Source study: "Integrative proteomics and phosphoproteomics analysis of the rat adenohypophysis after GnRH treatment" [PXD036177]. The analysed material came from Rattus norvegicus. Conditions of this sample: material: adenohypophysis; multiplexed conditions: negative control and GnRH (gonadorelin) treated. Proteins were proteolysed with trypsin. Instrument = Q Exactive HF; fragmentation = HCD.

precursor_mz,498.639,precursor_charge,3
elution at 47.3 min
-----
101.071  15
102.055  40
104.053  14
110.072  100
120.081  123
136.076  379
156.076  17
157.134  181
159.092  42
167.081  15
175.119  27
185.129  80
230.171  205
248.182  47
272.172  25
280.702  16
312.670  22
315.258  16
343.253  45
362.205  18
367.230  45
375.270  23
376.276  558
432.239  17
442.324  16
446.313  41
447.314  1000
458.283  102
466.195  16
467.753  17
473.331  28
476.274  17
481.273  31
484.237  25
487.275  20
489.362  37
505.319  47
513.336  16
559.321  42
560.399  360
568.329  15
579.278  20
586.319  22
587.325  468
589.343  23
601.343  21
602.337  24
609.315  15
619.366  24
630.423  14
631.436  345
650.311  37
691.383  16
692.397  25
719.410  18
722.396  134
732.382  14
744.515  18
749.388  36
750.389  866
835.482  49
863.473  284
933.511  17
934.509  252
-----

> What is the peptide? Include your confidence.
* [TMT6plex]-LDEYIAIAK[TMT6plex] - 99%

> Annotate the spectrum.
102.055: Imm-E; 136.076: Imm-Y; 157.134: internal IA-CO; 185.129: internal IA; 230.171: whole tag; 280.702: y3²⁺; 315.258: a1; 343.253: b1; 376.276: y1; 447.314: y2; 458.283: b2; 560.399: y3; 587.325: b3; 631.436: y4; 722.396: a4; 732.382: b4-H2O; 744.515: y5; 750.389: b4; 835.482: a5; 863.473: b5; 934.509: b6